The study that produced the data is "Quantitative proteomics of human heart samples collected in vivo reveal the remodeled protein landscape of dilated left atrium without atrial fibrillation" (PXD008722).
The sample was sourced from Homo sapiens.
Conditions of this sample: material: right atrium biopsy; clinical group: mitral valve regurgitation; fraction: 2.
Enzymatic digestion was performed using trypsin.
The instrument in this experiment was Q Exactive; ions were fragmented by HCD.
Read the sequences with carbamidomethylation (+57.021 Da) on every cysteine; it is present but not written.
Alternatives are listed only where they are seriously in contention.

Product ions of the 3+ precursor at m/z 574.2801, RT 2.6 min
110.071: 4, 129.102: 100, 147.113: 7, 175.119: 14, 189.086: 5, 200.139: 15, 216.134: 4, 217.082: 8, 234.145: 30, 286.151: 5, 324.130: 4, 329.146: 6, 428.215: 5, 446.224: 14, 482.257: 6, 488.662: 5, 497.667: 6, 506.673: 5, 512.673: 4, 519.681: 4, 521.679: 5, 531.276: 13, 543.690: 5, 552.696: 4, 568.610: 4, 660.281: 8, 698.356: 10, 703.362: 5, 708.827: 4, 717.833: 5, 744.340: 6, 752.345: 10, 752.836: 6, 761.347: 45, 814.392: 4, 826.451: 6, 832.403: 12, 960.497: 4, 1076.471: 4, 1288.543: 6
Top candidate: AKSEEN[+0.9840]TKEEKPDSK
Posterior probability: 98%
Mods: deamidation on N6
Formula: C70H117N19O31
Mass error: +1.3 ppm
Matched intensity: 74%
Backbone bonds with an ion: 9 of 14
Order taken from the database: A1-K2, E4-N6, E10-K11, P12-D13
Fragment annotation: y1 147.113, y2 234.145, y4 446.224, y6 703.362, y7 832.403, y8 960.497, y9²⁺ 531.276, y12²⁺ 717.833, y13²⁺ 761.347, b2 200.139, b6 660.281, b13²⁺ 744.340, y1-H2O 129.102, y2-H2O 216.134, y4-H2O 428.215, y7-H2O 814.392, y12-H2O²⁺ 708.827, y13-H2O²⁺ 752.345, y13-NH3²⁺ 752.836, int(SE-CO) 189.086, int(SE) 217.082